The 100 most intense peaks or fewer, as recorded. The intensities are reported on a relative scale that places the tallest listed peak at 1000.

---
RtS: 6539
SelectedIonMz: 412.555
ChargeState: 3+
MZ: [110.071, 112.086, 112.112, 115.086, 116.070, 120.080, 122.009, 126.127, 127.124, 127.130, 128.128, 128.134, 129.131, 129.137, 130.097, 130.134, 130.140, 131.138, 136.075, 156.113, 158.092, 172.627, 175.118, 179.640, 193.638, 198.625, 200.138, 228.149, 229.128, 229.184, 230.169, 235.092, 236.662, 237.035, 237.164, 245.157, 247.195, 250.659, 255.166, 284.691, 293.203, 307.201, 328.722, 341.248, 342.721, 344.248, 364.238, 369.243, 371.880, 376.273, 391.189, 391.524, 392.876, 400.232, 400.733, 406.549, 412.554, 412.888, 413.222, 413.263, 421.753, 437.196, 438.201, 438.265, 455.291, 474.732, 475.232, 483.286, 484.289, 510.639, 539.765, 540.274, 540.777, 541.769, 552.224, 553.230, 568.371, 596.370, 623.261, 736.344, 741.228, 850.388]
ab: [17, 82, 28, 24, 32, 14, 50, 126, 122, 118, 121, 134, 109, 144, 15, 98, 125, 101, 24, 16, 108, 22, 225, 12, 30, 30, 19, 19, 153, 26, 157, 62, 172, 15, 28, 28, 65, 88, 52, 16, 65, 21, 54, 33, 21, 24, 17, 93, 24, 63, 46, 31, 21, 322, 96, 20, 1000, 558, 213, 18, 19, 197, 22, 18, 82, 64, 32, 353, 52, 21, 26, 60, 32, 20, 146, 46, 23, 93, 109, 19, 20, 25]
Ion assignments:
mz,ion
175.118,y1 +R
437.196,y3 +C[Methylthio]L
552.224,y4 +D
623.261,y5 +A
736.344,y6 +L
850.388,y7 +N
193.638,b1^2 +[TMT6plex]-R
250.659,b2^2 +N
307.201,b3^2 +L
342.721,b4^2 +A
400.232,b5^2 +D
474.732,b6^2 +C[Methylthio]
158.092,y1-17
483.286,b2-17
596.370,b3-17
406.549,precursor-18^3
412.554,precursor^3
112.086,imm. R-17
230.169,intact tag
126.127,tag reporter
127.124,tag reporter
127.130,tag reporter
128.128,tag reporter
128.134,tag reporter
129.131,tag reporter
129.137,tag reporter
130.134,tag reporter
130.140,tag reporter
131.138,tag reporter
400.733,b5^2 13C
412.888,precursor^3 13C
413.222,precursor^3 13C2
438.201,y3 13C
475.232,b6^2 13C
484.289,b2-17 13C
553.230,y4 13C
Putative peptide: [TMT6plex]-RNLADC[Methylthio]LR
Probability: 0.99
Theoretical neutral mass: 1234.6477 Da
Intensity explained: 75%
Bond coverage: 7 of 7
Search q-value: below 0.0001
Order not fixed by the main ion series: none

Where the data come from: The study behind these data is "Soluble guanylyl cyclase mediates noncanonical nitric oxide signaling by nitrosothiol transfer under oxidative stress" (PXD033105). Organisms in this study: Mus musculus and Rattus norvegicus. Proteolytic enzyme: trypsin. Spectrometer: Q Exactive HF.